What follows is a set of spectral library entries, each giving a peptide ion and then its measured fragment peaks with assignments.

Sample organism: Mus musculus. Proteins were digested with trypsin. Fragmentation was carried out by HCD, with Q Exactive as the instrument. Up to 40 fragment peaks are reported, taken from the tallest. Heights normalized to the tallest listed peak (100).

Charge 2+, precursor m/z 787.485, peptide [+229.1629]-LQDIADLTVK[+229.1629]
[230.170, 100] whole tag;
[586.340, 73] b3;
[376.276, 53] y1;
[885.489, 40] b6;
[343.254, 29] b1;
[689.476, 29] y4;
[475.345, 20] y2;
[315.260, 19] a1;
[576.392, 16] y3;
[110.072, 15];
[471.314, 15] b2;
[699.424, 14] b4;
[988.625, 11] y7;
[875.542, 10] y6;
[998.573, 10] b7;
[770.461, 9] b5;
[804.504, 9] y5;
[201.098, 8];
[120.081, 8];
[1419.834, 8];
[1416.829, 7];
[1418.843, 7];
[397.188, 6];
[175.119, 6];
[186.153, 6];
[789.431, 6];
[188.160, 5];
[463.309, 5];
[176.160, 5];
[173.150, 5];
[514.357, 5];
[1099.620, 4] b8;
[136.076, 4];
[443.320, 3] a2;
[248.181, 3];
[1081.609, 3] b8-H2O;
[288.204, 3];
[1180.677, 3] b9-H2O;
[1103.650, 3] y8;
[778.977, 3]
Est. probability: 0.99